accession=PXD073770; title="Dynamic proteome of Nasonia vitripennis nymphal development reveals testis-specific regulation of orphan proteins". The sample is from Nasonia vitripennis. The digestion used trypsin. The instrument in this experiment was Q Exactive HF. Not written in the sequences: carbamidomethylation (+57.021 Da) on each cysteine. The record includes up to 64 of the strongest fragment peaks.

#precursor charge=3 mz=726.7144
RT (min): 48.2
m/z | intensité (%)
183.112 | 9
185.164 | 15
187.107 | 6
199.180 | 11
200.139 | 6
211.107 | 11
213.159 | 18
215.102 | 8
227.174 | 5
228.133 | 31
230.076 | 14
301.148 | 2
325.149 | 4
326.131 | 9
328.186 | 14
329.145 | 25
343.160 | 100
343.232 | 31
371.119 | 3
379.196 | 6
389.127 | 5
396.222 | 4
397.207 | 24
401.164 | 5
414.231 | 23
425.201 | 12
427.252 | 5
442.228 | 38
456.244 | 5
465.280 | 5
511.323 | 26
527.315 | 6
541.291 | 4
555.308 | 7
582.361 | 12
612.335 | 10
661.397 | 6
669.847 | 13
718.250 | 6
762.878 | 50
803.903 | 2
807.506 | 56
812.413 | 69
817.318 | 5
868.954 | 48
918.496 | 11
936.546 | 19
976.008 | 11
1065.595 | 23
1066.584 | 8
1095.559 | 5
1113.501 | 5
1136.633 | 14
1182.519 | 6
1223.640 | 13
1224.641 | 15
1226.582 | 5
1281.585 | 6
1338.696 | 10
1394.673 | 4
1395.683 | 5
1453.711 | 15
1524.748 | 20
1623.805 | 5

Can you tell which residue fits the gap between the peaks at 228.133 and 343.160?
Gap of 115.027 observed, consistent with residue mass 115.027 for aspartate (D).

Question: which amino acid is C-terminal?
Residue: lysine (K).

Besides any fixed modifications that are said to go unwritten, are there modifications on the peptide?
Nope.

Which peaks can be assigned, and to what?
y3 +PVK at 343.232 | y5 +PA at 511.323 | y6 +A at 582.361 | y8 +PK at 807.506 | y9 +E at 936.546 | y10 +E at 1065.595 | y11 +A at 1136.633 | y12 +S at 1223.640 | y12 2+ at 612.335 | y13 +D at 1338.696 | y13 2+ at 669.847 | y14 +D at 1453.711 | y15 +A at 1524.748 | y15 2+ at 762.878 | y16 +V at 1623.805 | y16 2+ at 812.413 | y17 2+ +I at 868.954 | y18 2+ +V at 918.496 | y19 2+ +D at 976.008 | b2 +LN at 228.133 | b3 +D at 343.160 | b4 +V at 442.228 | b5 +I at 555.308 | y16-NH3 2+ at 803.903 | b2-NH3 at 211.107 | b3-H2O at 325.149 | b3-NH3 at 326.131 | b4-NH3 at 425.201 | a2 at 200.139 | a4 at 414.231 | a5 at 527.315 | internal-VI-CO at 185.164 | internal-DV-CO at 187.107 | internal-VI at 213.159 | internal-DV at 215.102 | internal-ND at 230.076 | internal-DVI at 328.186 | internal-NDV at 329.145 | internal-ADDS at 389.127 | internal-VADD at 401.164 | internal-DVIV at 427.252 | internal-PKAPA at 465.280 | y12 isotope at 1224.641

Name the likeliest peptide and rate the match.
LNDVIVADDSAEEPKAPAPVK
How sure: very high
Next best: -

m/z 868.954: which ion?
m/z 868.954 is due to y17 2+, that is, the last 17 residues (IVADDSAEEPKAPAPVK), charge 2+.

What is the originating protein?
Aminopeptidase (A0A7M7GI85), residues 102 to 122; the same sequence is also encoded elsewhere (other genes: 1).